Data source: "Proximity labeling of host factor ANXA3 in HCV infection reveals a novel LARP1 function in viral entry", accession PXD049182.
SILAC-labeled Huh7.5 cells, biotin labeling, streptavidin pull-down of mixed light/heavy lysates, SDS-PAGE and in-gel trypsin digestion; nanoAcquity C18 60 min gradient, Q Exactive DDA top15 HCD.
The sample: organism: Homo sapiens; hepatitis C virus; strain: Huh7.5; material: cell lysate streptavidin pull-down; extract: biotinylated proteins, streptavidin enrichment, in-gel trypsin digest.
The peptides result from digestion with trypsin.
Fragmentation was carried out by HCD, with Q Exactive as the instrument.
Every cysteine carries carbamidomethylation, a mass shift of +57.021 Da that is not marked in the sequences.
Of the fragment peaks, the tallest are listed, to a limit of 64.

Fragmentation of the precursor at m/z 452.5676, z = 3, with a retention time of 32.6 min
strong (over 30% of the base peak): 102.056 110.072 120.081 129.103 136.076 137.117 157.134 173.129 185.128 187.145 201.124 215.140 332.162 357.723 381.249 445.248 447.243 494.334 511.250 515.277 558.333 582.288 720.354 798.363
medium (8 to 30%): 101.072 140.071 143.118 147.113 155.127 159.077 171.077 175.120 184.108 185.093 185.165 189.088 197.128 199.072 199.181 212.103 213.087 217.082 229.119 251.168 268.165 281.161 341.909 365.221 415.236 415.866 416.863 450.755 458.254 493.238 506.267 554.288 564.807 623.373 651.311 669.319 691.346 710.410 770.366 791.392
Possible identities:
  NR[+10.0083]ETASELLM[+15.9949]R[+10.0083]	99%
Calculated monoisotopic mass: 1354.6778 Da
Mass error: +2.3 ppm
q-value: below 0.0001
From protein: Spectrin beta chain, non-erythrocytic 1 (SPTBN1, Q01082)
Residues: 1260-1270
Measured neutral mass: 1354.681 Da
Order not shown by the fragments: N1-R2, E3-T4
Marked peaks:
m/z 185.13: y1
m/z 102.06: E immonium
m/z 381.25: y3-CH4SO
m/z 445.25: y3
m/z 494.33: y4-CH4SO
m/z 798.36: b7
m/z 558.33: y4
m/z 582.29: b5
m/z 511.25: b4
m/z 332.16: y2
m/z 268.17: y2-CH4SO
m/z 651.31: b6-H2O
m/z 493.24: b4-H2O
m/z 623.37: y5-CH4SO
m/z 710.41: y6-CH4SO
m/z 770.37: a7
m/z 669.32: b6
m/z 281.16: b2